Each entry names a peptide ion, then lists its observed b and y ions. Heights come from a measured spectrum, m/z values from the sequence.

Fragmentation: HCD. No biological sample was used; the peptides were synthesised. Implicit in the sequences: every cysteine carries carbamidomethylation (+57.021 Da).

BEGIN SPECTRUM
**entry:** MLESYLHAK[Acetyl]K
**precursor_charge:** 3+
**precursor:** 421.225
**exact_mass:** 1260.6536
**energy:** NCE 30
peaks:
m/z 147.113, intensità 280 = y1+
m/z 245.132, intensità 200 = b2+
m/z 263.161, intensità 220 = y4++
m/z 317.218, intensità 370 = y2+
m/z 319.703, intensità 130 = y5++
m/z 374.174, intensità 10 = b3+
m/z 388.255, intensità 630 = y3+
m/z 401.235, intensità 180 = y6++
m/z 444.751, intensità 550 = y7++
m/z 509.272, intensità 460 = y8++
m/z 525.314, intensità 1000 = y4+
m/z 565.814, intensità 340 = y9++
m/z 638.398, intensità 480 = y5+
m/z 801.462, intensità 260 = y6+
m/z 888.494, intensità 660 = y7+
m/z 1017.536, intensità 140 = y8+
END SPECTRUM

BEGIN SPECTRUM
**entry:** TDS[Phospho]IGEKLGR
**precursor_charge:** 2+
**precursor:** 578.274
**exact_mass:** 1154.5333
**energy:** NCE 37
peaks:
m/z 175.119, intensità 180 = y1+
m/z 217.082, intensità 120 = b2+
m/z 232.140, intensità 120 = y2+
m/z 330.195, intensità 80 = y6++
m/z 345.224, intensità 200 = y3+
m/z 384.080, intensità 40 = b3+
m/z 386.737, intensità 50 = y7++
m/z 473.319, intensità 220 = y4+
m/z 602.362, intensità 150 = y5+
m/z 659.383, intensità 1000 = y6+
m/z 772.468, intensità 220 = y7+
END SPECTRUM

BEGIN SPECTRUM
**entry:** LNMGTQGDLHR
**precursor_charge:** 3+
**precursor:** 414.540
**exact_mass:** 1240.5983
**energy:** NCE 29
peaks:
m/z 156.593, intensità 30 = y2++
m/z 175.119, intensità 370 = y1+
m/z 213.135, intensità 110 = y3++
m/z 228.134, intensità 450 = b2+
m/z 299.159, intensità 20 = y5++
m/z 312.178, intensità 250 = y2+
m/z 363.188, intensità 100 = y6++
m/z 413.712, intensità 90 = y7++
m/z 425.262, intensità 440 = y3+
m/z 442.223, intensità 190 = y8++
m/z 507.743, intensità 110 = y9++
m/z 540.289, intensità 140 = y4+
m/z 564.764, intensità 20 = y10++
m/z 597.310, intensità 1000 = y5+
m/z 725.369, intensità 400 = y6+
m/z 826.417, intensità 140 = y7+
m/z 883.438, intensità 480 = y8+
END SPECTRUM

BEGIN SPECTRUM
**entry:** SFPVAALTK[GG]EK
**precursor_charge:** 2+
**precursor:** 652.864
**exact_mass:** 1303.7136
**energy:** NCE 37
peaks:
m/z 147.113, intensità 30 = y1+
m/z 235.108, intensità 80 = b2+
m/z 276.155, intensità 30 = y2+
m/z 332.160, intensità 60 = b3+
m/z 518.293, intensità 210 = y3+
m/z 535.814, intensità 100 = y9++
m/z 619.341, intensità 350 = y4+
m/z 732.425, intensità 240 = y5+
m/z 803.462, intensità 370 = y6+
m/z 874.499, intensità 1000 = y7+
m/z 973.568, intensità 230 = y8+
m/z 1070.620, intensità 230 = y9+
END SPECTRUM

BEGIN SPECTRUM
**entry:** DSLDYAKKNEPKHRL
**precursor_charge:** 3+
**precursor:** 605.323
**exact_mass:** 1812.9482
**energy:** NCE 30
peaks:
m/z 203.066, intensità 340 = b2+
m/z 316.150, intensità 103 = b3+
m/z 431.177, intensità 227 = b4+
m/z 594.241, intensità 21 = b5+
m/z 610.865, intensità 505 = y10++
m/z 692.396, intensità 670 = y11++
m/z 749.910, intensità 1000 = y12++
m/z 806.452, intensità 320 = y13++
m/z 849.968, intensità 21 = y14++
END SPECTRUM

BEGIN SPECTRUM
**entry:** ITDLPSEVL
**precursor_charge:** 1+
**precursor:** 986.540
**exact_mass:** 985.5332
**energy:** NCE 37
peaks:
m/z 132.102, intensità 100 = y1+
m/z 215.139, intensità 240 = b2+
m/z 231.170, intensità 150 = y2+
m/z 330.166, intensità 1000 = b3+
m/z 360.213, intensità 20 = y3+
m/z 443.250, intensità 50 = b4+
m/z 447.245, intensità 20 = y4+
m/z 540.303, intensità 10 = b5+
m/z 544.298, intensità 170 = y5+
m/z 627.335, intensità 10 = b6+
m/z 657.382, intensità 20 = y6+
END SPECTRUM

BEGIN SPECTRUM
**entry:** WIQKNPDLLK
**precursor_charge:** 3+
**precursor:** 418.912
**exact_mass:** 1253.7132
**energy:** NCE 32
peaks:
m/z 147.113, intensità 740 = y1+
m/z 260.197, intensità 400 = y2+
m/z 293.184, intensità 470 = y5++
m/z 300.171, intensità 140 = b2+
m/z 373.281, intensità 420 = y3+
m/z 414.253, intensità 110 = y7++
m/z 428.229, intensità 70 = b3+
m/z 478.282, intensità 60 = y8++
m/z 488.308, intensità 320 = y4+
m/z 534.824, intensità 70 = y9++
m/z 556.324, intensità 30 = b4+
m/z 585.361, intensità 1000 = y5+
m/z 670.367, intensità 50 = b5+
m/z 699.404, intensità 370 = y6+
m/z 827.499, intensità 250 = y7+
m/z 955.557, intensità 20 = y8+
END SPECTRUM

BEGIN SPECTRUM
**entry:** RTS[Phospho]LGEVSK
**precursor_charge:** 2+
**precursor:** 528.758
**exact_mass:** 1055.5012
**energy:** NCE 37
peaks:
m/z 147.113, intensità 540 = y1+
m/z 234.145, intensità 1000 = y2+
m/z 258.156, intensità 180 = b2+
m/z 298.134, intensità 10 = b5++
m/z 333.213, intensità 180 = y3+
m/z 425.154, intensità 20 = b3+
m/z 462.256, intensità 50 = y4+
m/z 519.277, intensità 50 = y5+
m/z 538.238, intensità 20 = b4+
m/z 595.260, intensità 140 = b5+
m/z 632.361, intensità 60 = y6+
m/z 724.303, intensità 580 = b6+
m/z 823.371, intensità 120 = b7+
m/z 910.403, intensità 10 = b8+
END SPECTRUM

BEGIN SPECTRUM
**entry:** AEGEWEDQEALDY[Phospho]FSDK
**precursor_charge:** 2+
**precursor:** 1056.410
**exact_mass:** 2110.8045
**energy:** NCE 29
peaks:
m/z 147.113, intensità 90 = y1+
m/z 201.087, intensità 370 = b2+
m/z 258.108, intensità 330 = b3+
m/z 262.140, intensità 130 = y2+
m/z 349.172, intensità 370 = y3+
m/z 387.151, intensità 380 = b4+
m/z 496.240, intensità 410 = y4+
m/z 573.230, intensità 390 = b5+
m/z 702.273, intensità 250 = b6+
m/z 739.270, intensità 580 = y5+
m/z 817.300, intensità 130 = b7+
m/z 854.297, intensità 950 = y6+
m/z 863.338, intensità 120 = y13++
m/z 967.381, intensità 720 = y7+
m/z 1038.418, intensità 1000 = y8+
m/z 1074.401, intensità 110 = b9+
m/z 1167.461, intensità 430 = y9+
m/z 1410.546, intensità 760 = y11+
m/z 1539.589, intensità 310 = y12+
m/z 1725.668, intensità 190 = y13+
END SPECTRUM

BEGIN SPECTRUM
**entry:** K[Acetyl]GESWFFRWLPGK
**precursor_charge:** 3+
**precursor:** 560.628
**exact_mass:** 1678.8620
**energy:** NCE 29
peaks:
m/z 147.113, intensità 180 = y1+
m/z 204.134, intensità 140 = y2+
m/z 228.134, intensità 220 = b2+
m/z 301.187, intensità 770 = y3+
m/z 357.177, intensità 130 = b3+
m/z 444.209, intensità 30 = b4+
m/z 525.798, intensità 130 = y8++
m/z 540.767, intensità 30 = b8++
m/z 618.837, intensità 120 = y9++
m/z 633.806, intensità 170 = b9++
m/z 662.353, intensità 440 = y10++
m/z 726.875, intensità 380 = y11++
m/z 755.385, intensità 1000 = y12++
m/z 903.520, intensità 40 = y7+
m/z 1050.588, intensità 90 = y8+
END SPECTRUM

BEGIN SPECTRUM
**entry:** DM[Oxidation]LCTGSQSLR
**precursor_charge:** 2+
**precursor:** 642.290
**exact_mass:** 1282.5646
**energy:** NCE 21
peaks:
m/z 175.119, intensità 180 = y1+
m/z 263.070, intensità 960 = b2+
m/z 288.203, intensità 90 = y2+
m/z 375.235, intensità 200 = y3+
m/z 376.154, intensità 580 = b3+
m/z 503.294, intensità 120 = y4+
m/z 511.258, intensità 120 = y9++
m/z 536.184, intensità 270 = b4+
m/z 584.776, intensità 80 = y10++
m/z 637.232, intensità 190 = b5+
m/z 647.347, intensità 620 = y6+
m/z 694.253, intensità 30 = b6+
m/z 748.395, intensità 740 = y7+
m/z 781.286, intensità 40 = b7+
m/z 908.425, intensità 1000 = y8+
m/z 1021.510, intensità 830 = y9+
m/z 1109.460, intensità 20 = b10+
END SPECTRUM

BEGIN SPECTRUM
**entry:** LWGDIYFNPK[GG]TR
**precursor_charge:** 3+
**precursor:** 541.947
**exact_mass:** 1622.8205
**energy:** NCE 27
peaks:
m/z 175.119, intensità 60 = y1+
m/z 276.167, intensità 90 = y2+
m/z 300.171, intensità 220 = b2+
m/z 308.182, intensità 440 = y4++
m/z 357.192, intensità 20 = b3+
m/z 365.204, intensità 70 = y5++
m/z 438.738, intensità 30 = y6++
m/z 472.219, intensità 110 = b4+
m/z 518.305, intensità 50 = y3+
m/z 520.270, intensità 140 = y7++
m/z 576.812, intensità 30 = y8++
m/z 585.303, intensità 130 = b5+
m/z 615.357, intensità 1000 = y4+
m/z 662.836, intensità 150 = y10++
m/z 729.400, intensità 470 = y5+
m/z 748.366, intensità 270 = b6+
m/z 755.875, intensità 130 = y11++
m/z 876.469, intensità 320 = y6+
m/z 895.435, intensità 60 = b7+
m/z 1009.478, intensità 20 = b8+
m/z 1039.532, intensità 190 = y7+
END SPECTRUM